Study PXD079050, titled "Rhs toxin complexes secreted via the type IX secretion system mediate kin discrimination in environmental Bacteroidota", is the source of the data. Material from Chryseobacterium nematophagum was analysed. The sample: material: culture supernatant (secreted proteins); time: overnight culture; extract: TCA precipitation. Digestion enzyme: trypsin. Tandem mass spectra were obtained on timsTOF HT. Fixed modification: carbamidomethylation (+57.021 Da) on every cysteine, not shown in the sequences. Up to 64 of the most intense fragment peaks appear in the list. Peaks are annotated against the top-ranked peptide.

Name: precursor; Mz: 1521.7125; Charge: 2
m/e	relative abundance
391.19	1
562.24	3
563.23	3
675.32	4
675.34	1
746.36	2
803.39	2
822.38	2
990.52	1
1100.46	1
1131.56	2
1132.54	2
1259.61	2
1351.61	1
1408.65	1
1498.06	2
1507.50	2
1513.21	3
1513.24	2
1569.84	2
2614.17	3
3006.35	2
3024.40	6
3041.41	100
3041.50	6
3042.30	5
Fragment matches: [(391.19, "y3 +DEK"), (562.24, "y5 +NG"), (675.34, "y6 +L"), (746.36, "y7 +A"), (803.39, "y8 +G"), (1131.56, "y12"), (1259.61, "y13 +Q"), (2614.17, "y25"), (822.38, "b7"), (1100.46, "b9 +YD"), (1513.21, "precursor-NH3²⁺")]
Ranking:
#1 DLLSTYEYDGDN[+0.9840]SPVIQGSALGALNGDEK - 70%
#2 DLLSTYEYDGDNSPVIQGSALGALNGDEK at M+1 - 5%
Deamidation and a 13C precursor both add about 1 Da.
Neutral mass: 3041.410 Da